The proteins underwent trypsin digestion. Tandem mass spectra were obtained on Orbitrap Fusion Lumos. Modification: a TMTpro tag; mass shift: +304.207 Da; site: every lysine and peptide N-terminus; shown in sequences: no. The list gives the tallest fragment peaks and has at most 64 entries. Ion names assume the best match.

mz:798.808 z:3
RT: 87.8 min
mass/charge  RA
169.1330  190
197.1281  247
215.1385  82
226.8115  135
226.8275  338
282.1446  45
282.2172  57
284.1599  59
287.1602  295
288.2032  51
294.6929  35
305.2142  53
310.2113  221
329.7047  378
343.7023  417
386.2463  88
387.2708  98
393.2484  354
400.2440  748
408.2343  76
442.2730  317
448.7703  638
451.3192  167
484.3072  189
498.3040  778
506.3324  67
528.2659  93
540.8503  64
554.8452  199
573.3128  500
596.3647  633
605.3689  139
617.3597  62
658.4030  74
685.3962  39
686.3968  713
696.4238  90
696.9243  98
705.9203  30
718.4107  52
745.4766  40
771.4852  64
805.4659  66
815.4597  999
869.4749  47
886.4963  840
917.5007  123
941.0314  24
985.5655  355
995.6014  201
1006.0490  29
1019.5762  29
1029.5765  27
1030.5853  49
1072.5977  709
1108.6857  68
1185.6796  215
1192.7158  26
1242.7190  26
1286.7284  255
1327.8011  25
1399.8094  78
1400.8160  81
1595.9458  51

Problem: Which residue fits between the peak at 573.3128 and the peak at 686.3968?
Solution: Spacing 113.0840 -> leucine or isoleucine (L/I), residue mass 113.0841.

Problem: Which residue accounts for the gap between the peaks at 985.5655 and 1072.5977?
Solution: The gap equals 87.0322 and corresponds to serine (S), which has a residue mass of 87.0320.

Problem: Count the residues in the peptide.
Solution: The peptide has 19 residues.

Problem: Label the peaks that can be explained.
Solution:
169.13  internal-PV-28
197.13  internal-PV
215.14  internal-IT
287.16  b2^2
288.20  y2
305.21  whole tag
310.21  internal-LPV
343.70  b3^2
387.27  y3
400.24  b4^2
408.23  y7^2
442.27  b1
448.77  b5^2
498.30  b6^2
528.27  internal-PTTEV
554.85  b7^2
573.31  b2
596.36  b8-18^2
605.37  b8^2
617.36  y5
658.40  a3
686.40  b3
696.42  b10-18^2
696.92  b10-18^2 iso1
718.41  y6
815.46  y7
869.47  y8-17
886.50  y8
985.57  y9
995.60  b6
1072.60  y10
1108.69  b7
1185.68  y11
1286.73  y12
1399.81  y13
1400.82  y13 iso1
1595.95  y15

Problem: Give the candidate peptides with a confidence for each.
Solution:
1) HMILPVITLSVAPTTEVIR [99%]

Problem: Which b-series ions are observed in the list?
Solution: b1, b2, b3, b4, b5, b6, b7 and b8.